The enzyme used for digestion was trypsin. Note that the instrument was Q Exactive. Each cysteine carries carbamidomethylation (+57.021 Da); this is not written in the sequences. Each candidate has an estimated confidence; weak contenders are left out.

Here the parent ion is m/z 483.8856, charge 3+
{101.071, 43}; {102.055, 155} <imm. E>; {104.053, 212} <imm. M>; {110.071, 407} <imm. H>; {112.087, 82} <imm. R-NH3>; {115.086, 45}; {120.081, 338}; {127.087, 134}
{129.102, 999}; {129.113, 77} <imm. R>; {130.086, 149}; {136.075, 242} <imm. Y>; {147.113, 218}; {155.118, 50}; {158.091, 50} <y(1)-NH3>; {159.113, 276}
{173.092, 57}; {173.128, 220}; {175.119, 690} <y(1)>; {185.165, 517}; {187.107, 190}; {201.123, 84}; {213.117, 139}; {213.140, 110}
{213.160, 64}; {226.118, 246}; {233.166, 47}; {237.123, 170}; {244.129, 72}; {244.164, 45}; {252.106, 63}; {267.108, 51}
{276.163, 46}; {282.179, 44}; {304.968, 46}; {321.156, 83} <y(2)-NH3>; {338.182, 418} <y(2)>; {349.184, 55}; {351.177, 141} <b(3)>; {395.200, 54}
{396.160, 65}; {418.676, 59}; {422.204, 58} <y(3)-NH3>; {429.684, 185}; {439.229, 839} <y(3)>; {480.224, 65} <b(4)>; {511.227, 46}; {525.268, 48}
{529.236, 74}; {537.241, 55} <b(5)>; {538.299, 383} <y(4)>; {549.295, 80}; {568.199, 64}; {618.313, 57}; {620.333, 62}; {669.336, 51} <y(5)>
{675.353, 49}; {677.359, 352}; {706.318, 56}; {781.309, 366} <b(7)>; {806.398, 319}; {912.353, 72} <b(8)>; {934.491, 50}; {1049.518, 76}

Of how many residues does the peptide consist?
Its length is 12 residues.

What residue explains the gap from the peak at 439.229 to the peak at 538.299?
Between the peaks lies a gap of 99.070, matching valine (V), for which the residue mass is 99.068.

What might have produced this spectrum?
VNHEGEDMVTYR (99%)

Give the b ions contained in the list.
b3, b4, b5, b7 and b8.